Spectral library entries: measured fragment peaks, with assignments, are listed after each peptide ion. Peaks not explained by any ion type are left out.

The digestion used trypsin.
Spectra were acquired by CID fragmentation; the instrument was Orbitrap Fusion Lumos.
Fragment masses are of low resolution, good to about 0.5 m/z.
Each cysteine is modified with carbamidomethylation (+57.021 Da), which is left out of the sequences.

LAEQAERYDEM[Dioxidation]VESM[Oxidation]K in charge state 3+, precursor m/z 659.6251
381.21 <131> = y3,
442.30 <88> = b4,
510.30 <227> = y4,
513.35 <129> = b5,
538.80 <93> = b9²⁺,
603.29 <109> = b10²⁺,
609.42 <105> = y5,
668.53 <141> = y10²⁺,
684.83 <162> = b11²⁺,
733.00 <419> = y11²⁺,
759.55 <70> = y12-H2O²⁺,
768.60 <528> = y12²⁺,
772.31 <135> = y6,
773.22 <80> = y6 M+1,
798.89 <210> = b13²⁺,
832.56 <287> = y13²⁺,
897.15 <999> = y14²⁺,
901.52 <158> = y7,
932.74 <310> = y15²⁺,
1016.42 <64> = y8
Estimated confidence: 90%